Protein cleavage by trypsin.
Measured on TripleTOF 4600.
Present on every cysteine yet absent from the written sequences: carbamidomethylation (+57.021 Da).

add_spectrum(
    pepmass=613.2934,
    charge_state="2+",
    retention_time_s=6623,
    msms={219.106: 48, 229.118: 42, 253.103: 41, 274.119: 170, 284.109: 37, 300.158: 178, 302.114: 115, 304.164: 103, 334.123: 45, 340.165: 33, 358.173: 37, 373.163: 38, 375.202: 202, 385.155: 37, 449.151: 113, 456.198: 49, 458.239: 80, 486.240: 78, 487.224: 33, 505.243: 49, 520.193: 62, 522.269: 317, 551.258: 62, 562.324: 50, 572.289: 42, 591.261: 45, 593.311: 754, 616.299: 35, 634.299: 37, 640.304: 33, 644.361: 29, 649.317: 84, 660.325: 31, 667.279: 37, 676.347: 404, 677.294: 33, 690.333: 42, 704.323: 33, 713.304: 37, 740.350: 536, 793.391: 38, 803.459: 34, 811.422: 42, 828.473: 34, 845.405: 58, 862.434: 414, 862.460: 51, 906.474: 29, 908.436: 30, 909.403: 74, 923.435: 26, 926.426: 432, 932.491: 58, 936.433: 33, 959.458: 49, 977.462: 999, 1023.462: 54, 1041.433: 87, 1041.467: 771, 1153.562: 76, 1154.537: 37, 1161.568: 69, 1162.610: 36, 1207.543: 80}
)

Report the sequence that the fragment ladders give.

Precursor: m/z 613.2934; charge: 2+; neutral mass: 1224.572 Da.

y ions read from the C-terminal end; the starting point is water plus a proton (19.018):
y2 304.164: +285.146 = a mass that would fit E + R, or V + W
y3 375.202: +71.038 = A
y4 522.269: +147.067 = F
y5 593.311: +71.042 = A
y6 740.350: +147.039 = M(+15.99)
y7 926.426: +186.076 = W
y8 1041.467: +115.041 = D
y9 1154.537: +113.070 = L/I
What remains between the final y ion and the whole peptide (MH+)? 71.04 = A

Start at 1.007 (a proton) and follow the b series from the N-terminus:
b(n) 300.158: +299.151 = a mass that would fit L/I + W
b(n) 486.240: +186.082 = W
b(n) 704.323: +218.083 = a mass that would fit A + M(+15.99), or M + S

Result: ALDWM[+15.9949]AFA[285.146 Da], incomplete where a mass is shown. Leu and Ile weigh the same, so both are written L.

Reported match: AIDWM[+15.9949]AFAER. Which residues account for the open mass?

285.146: ER, 285.144 by calculation
Whole peptide: calculated 1224.560 Da, measured 1224.572.

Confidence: confident, 99%
Interpreted peaks: 300.158 -> b3, 304.164 -> y2, 358.173 -> y3-NH3, 375.202 -> y3, 449.151 -> internal-DWM[+15.9949], 486.240 -> b4, 505.243 -> y4-NH3, 520.193 -> internal-DWM[+15.9949]A, 522.269 -> y4, 593.311 -> y5, 676.347 -> y6-CH4SO, 704.323 -> b6, 740.350 -> y6, 909.403 -> y7-NH3, 926.426 -> y7, 977.462 -> y8-CH4SO, 1041.467 -> y8, 1154.537 -> y9